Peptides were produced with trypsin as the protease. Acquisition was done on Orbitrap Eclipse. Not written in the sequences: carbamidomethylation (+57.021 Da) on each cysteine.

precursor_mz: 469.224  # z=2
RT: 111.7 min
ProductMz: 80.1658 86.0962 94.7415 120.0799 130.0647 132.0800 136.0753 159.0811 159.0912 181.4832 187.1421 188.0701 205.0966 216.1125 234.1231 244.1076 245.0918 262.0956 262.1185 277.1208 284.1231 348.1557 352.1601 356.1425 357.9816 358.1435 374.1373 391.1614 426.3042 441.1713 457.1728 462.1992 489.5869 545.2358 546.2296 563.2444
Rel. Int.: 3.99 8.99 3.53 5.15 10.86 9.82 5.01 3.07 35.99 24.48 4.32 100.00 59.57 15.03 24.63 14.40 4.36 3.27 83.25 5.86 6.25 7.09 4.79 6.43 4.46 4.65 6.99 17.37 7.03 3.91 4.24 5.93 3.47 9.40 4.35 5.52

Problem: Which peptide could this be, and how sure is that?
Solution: NFEATLGW, 0.99

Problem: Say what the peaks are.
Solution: y1 at 205.0966, b2 at 262.1185, b3 at 391.1614, b4 at 462.1992, b5 at 563.2444, b2-H2O at 244.1076, b2-NH3 at 245.0918, b3-NH3 at 374.1373, b5-H2O at 545.2358, a2 at 234.1231, internal-FEA at 348.1557, imm L/I at 86.0962, imm F at 120.0799, imm W at 159.0912